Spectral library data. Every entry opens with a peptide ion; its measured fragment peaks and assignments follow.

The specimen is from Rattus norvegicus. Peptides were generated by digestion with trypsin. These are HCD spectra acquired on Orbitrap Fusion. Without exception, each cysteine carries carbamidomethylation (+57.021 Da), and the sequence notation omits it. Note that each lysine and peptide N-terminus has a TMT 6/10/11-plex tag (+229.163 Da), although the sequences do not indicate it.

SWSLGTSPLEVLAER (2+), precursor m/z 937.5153
moz 120.081 intensity 167 | moz 136.076 intensity 73 | moz 138.055 intensity 69 | moz 141.102 intensity 87 | moz 155.081 intensity 61 |
moz 158.092 intensity 90 label y1-NH3 | moz 159.092 intensity 194 label Imm-W | moz 169.097 intensity 73 | moz 173.092 intensity 66 | moz 173.149 intensity 73 |
moz 175.119 intensity 520 label y1 | moz 176.160 intensity 76 | moz 183.149 intensity 176 label internal PL-CO | moz 186.153 intensity 71 | moz 188.160 intensity 117 |
moz 211.144 intensity 115 label internal PL | moz 221.128 intensity 200 | moz 227.102 intensity 65 | moz 230.170 intensity 1000 label intact tag | moz 248.181 intensity 238 |
moz 269.124 intensity 78 | moz 289.207 intensity 265 label a1 | moz 298.176 intensity 59 label internal SPL | moz 299.191 intensity 81 | moz 317.202 intensity 467 label b1 |
moz 340.187 intensity 414 label internal PLE | moz 365.239 intensity 66 | moz 376.277 intensity 154 | moz 427.219 intensity 84 label internal SPLE | moz 433.298 intensity 103 |
moz 439.255 intensity 161 label internal PLEV | moz 456.742 intensity 133 | moz 465.748 intensity 104 | moz 475.287 intensity 183 label a2 | moz 488.283 intensity 126 label y4 |
moz 503.282 intensity 244 label b2 | moz 521.291 intensity 68 | moz 526.288 intensity 60 | moz 532.367 intensity 82 | moz 562.319 intensity 188 label a3 |
moz 572.305 intensity 86 label b3-H2O | moz 587.351 intensity 296 label y5 | moz 590.315 intensity 417 label b3 | moz 649.339 intensity 99 | moz 675.402 intensity 90 label a4 |
moz 703.398 intensity 202 label b4 | moz 728.375 intensity 68 | moz 742.371 intensity 109 | moz 760.421 intensity 220 label b5 | moz 801.541 intensity 60 |
moz 833.472 intensity 106 label a6 | moz 861.468 intensity 168 label b6 | moz 920.506 intensity 83 label a7 | moz 926.532 intensity 184 label y8 | moz 930.489 intensity 230 label b7-H2O |
moz 948.500 intensity 333 label b7 | moz 1013.563 intensity 150 label y9 | moz 1114.612 intensity 62 label y10 | moz 1171.633 intensity 288 label y11 | moz 1284.718 intensity 128 label y12 |
moz 1287.679 intensity 134 label b10 | moz 1371.748 intensity 189 label y13 | moz 1557.827 intensity 111 label y14 | moz 1715.898 intensity 63
Probability: 99%

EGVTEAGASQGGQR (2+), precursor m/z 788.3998
moz 158.092 intensity 161 label y1-NH3 | moz 169.060 intensity 87 | moz 175.119 intensity 599 label y1 | moz 186.087 intensity 103 label internal QG | moz 186.153 intensity 87 |
moz 188.159 intensity 116 | moz 216.098 intensity 108 label internal SQ | moz 230.170 intensity 1000 label intact tag | moz 231.097 intensity 90 label internal TE | moz 243.108 intensity 96 label internal QGG |
moz 268.140 intensity 77 | moz 269.124 intensity 106 | moz 286.151 intensity 155 label y2-NH3 | moz 326.146 intensity 241 | moz 331.218 intensity 498 label a1 |
moz 343.172 intensity 66 label y3-NH3 | moz 359.213 intensity 615 label b1 | moz 364.195 intensity 69 | moz 383.167 intensity 180 | moz 388.240 intensity 113 label a2 |
moz 400.194 intensity 212 label y4-NH3 | moz 408.719 intensity 88 | moz 416.235 intensity 791 label b2 | moz 417.220 intensity 207 label y4 | moz 437.229 intensity 133 |
moz 487.308 intensity 599 label a3 | moz 515.303 intensity 545 label b3 | moz 528.253 intensity 69 label y5-NH3 | moz 545.279 intensity 118 label y5 | moz 572.324 intensity 68 |
moz 588.355 intensity 80 label a4 | moz 598.340 intensity 76 label b4-H2O | moz 615.284 intensity 108 label y6-NH3 | moz 616.350 intensity 307 label b4 | moz 632.311 intensity 135 label y6 |
moz 703.348 intensity 103 label y7 | moz 717.398 intensity 226 label a5 | moz 727.384 intensity 65 label b5-H2O | moz 745.393 intensity 749 label b5 | moz 760.369 intensity 302 label y8 |
moz 766.387 intensity 186 | moz 779.394 intensity 357 label prec-H2O(2+) | moz 816.430 intensity 472 label b6 | moz 831.407 intensity 760 label y9 | moz 873.452 intensity 538 label b7 |
moz 916.493 intensity 224 label a8 | moz 944.488 intensity 518 label b8 | moz 960.449 intensity 360 label y10 | moz 1003.526 intensity 68 label a9 | moz 1013.512 intensity 66 label b9-H2O |
moz 1031.520 intensity 234 label b9 | moz 1061.496 intensity 584 label y11 | moz 1131.587 intensity 90 label a10 | moz 1159.578 intensity 80 label b10 | moz 1160.564 intensity 148 label y12 |
moz 1217.585 intensity 888 label y13 | moz 1328.621 intensity 70 | moz 1346.629 intensity 253 | moz 1399.650 intensity 100 | moz 1400.642 intensity 185 |
moz 1403.651 intensity 145 | moz 1417.666 intensity 631 | moz 1420.675 intensity 535 | moz 1421.672 intensity 545
Probability: 99%

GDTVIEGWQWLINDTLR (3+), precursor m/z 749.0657
moz 132.081 intensity 169 | moz 158.092 intensity 45 label y1-NH3 | moz 159.092 intensity 1000 label Imm-W | moz 170.060 intensity 63 | moz 175.119 intensity 212 label y1 |
moz 187.087 intensity 109 | moz 187.144 intensity 43 label internal TL-CO | moz 199.181 intensity 39 | moz 215.139 intensity 35 label internal TL | moz 216.113 intensity 98 label internal GW-CO |
moz 230.077 intensity 40 label internal ND | moz 230.170 intensity 78 label intact tag | moz 243.134 intensity 38 label internal IE | moz 244.108 intensity 100 label internal GW | moz 255.149 intensity 45 |
moz 269.140 intensity 33 | moz 270.124 intensity 38 | moz 271.177 intensity 56 label y2-NH3 | moz 272.176 intensity 86 label internal WL-CO | moz 287.151 intensity 34 label internal WQ-CO |
moz 288.203 intensity 64 label y2 | moz 297.135 intensity 33 | moz 298.119 intensity 100 | moz 300.171 intensity 47 label internal WL | moz 313.115 intensity 52 label internal NDT-H2O |
moz 315.145 intensity 70 label internal WQ | moz 327.146 intensity 33 | moz 331.125 intensity 38 label internal NDT | moz 345.225 intensity 38 | moz 389.251 intensity 311 label y3 |
moz 402.220 intensity 217 label b2 | moz 426.199 intensity 43 | moz 444.209 intensity 34 label internal INDT | moz 459.241 intensity 38 | moz 475.272 intensity 65 label a3 |
moz 485.257 intensity 37 label b3-H2O | moz 503.267 intensity 381 label b3 | moz 513.361 intensity 33 | moz 558.310 intensity 45 | moz 574.341 intensity 281 label a4 |
moz 584.325 intensity 49 label b4-H2O | moz 601.295 intensity 66 label y5-NH3 | moz 602.336 intensity 839 label b4 | moz 618.321 intensity 233 label y5 | moz 660.430 intensity 33 |
moz 687.425 intensity 97 label a5 | moz 715.420 intensity 436 label b5 | moz 731.405 intensity 397 label y6 | moz 775.456 intensity 65 | moz 816.468 intensity 64 label a6 |
moz 844.469 intensity 286 label b6 | moz 844.478 intensity 277 | moz 901.483 intensity 593 label b7 | moz 914.506 intensity 43 | moz 1027.590 intensity 40 |
moz 1030.568 intensity 382 label y8 | moz 1048.551 intensity 65 | moz 1059.568 intensity 116 label a8 | moz 1087.563 intensity 81 label b8 | moz 1104.589 intensity 34 |
moz 1119.589 intensity 38 | moz 1141.601 intensity 91 label y9-NH3 | moz 1158.626 intensity 92 label y9 | moz 1215.620 intensity 91 label b9
Probability: 99%

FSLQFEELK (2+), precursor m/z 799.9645
moz 120.081 intensity 111 label Imm-F | moz 136.075 intensity 45 | moz 173.128 intensity 47 label internal SL-CO | moz 173.149 intensity 58 | moz 175.119 intensity 30 |
moz 175.156 intensity 29 | moz 176.159 intensity 38 | moz 181.599 intensity 46 | moz 186.153 intensity 71 | moz 188.159 intensity 83 |
moz 188.166 intensity 17 | moz 201.123 intensity 21 label internal SL | moz 218.149 intensity 18 | moz 230.170 intensity 1000 label intact tag | moz 230.176 intensity 52 |
moz 231.112 intensity 34 | moz 241.082 intensity 23 | moz 242.150 intensity 20 label internal LQ | moz 248.180 intensity 121 | moz 259.107 intensity 20 label internal FE-H2O |
moz 276.135 intensity 18 label internal QF | moz 277.118 intensity 27 label internal FE | moz 315.259 intensity 23 | moz 329.181 intensity 19 label internal SLQ | moz 343.254 intensity 29 |
moz 349.244 intensity 161 label a1 | moz 365.239 intensity 54 | moz 376.276 intensity 277 label y1 | moz 377.239 intensity 260 label b1 | moz 388.150 intensity 20 label internal FEE-H2O |
moz 406.161 intensity 22 label internal FEE | moz 436.276 intensity 113 label a2 | moz 446.261 intensity 35 label b2-H2O | moz 464.270 intensity 321 label b2 | moz 489.360 intensity 162 label y2 |
moz 547.345 intensity 18 | moz 549.360 intensity 134 label a3 | moz 559.344 intensity 41 label b3-H2O | moz 577.355 intensity 184 label b3 | moz 587.341 intensity 20 |
moz 594.381 intensity 69 | moz 600.391 intensity 29 label y3-H2O | moz 618.402 intensity 89 label y3 | moz 677.418 intensity 92 label a4 | moz 705.413 intensity 311 label b4 |
moz 730.393 intensity 18 | moz 747.444 intensity 86 label y4 | moz 824.486 intensity 42 label a5 | moz 852.480 intensity 77 label b5 | moz 894.511 intensity 88 label y5 |
moz 953.527 intensity 44 label a6 | moz 981.523 intensity 115 label b6 | moz 1004.560 intensity 17 label y6-H2O | moz 1005.544 intensity 28 label y6-NH3 | moz 1022.570 intensity 44 label y6 |
moz 1082.568 intensity 44 label a7 | moz 1110.565 intensity 124 label b7 | moz 1135.653 intensity 34 label y7 | moz 1222.686 intensity 38 label y8 | moz 1223.647 intensity 19 label b8 |
moz 1440.793 intensity 33 | moz 1441.788 intensity 55 | moz 1443.800 intensity 28 | moz 1444.795 intensity 33
Probability: 99%